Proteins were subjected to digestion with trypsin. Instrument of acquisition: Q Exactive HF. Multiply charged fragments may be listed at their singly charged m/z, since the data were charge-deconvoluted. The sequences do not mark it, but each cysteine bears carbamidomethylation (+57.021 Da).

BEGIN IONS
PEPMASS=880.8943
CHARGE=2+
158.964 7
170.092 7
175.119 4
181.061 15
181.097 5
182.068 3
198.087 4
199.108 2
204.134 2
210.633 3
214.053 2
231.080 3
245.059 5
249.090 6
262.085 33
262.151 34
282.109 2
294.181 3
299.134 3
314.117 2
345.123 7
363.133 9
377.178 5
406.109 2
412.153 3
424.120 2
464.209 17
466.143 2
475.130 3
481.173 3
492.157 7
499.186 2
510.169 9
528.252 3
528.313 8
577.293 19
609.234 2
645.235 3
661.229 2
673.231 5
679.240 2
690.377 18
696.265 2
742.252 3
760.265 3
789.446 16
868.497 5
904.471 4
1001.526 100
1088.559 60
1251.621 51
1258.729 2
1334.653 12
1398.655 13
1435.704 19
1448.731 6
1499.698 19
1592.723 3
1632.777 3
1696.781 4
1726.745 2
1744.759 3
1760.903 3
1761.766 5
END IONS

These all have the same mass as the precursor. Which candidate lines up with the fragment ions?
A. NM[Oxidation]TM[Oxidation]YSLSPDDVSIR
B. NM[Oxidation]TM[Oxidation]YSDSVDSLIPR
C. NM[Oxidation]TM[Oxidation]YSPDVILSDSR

Answer: C
How many b and y ions match? 11 for A, 11 for B and 18 for C.

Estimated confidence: 99%
Assigned peaks: 175.119 -> y1, 198.087 -> b2-CH4SO, 231.080 -> internal M[Oxidation]T-H2O, 245.059 -> b2-NH3, 249.090 -> internal M[Oxidation]T, 262.085 -> b2, 262.151 -> y2, 299.134 -> b3-CH4SO, 345.123 -> b3-H2O, 363.133 -> b3, 377.178 -> y3, 412.153 -> internal TM[Oxidation]Y, 464.209 -> y4, 492.157 -> b4-H2O, 499.186 -> internal TM[Oxidation]YS, 510.169 -> b4, 577.293 -> y5, 609.234 -> b5-CH4SO, 645.235 -> a5, 673.231 -> b5, 690.377 -> y6, 696.265 -> b6-CH4SO, 742.252 -> b6-H2O, 760.265 -> b6, 789.446 -> y7, 904.471 -> y8, 1001.526 -> y9, 1088.559 -> y10, 1251.621 -> y11, 1334.653 -> y12-CH4SO, 1398.655 -> y12, 1435.704 -> y13-CH4SO, 1499.698 -> y13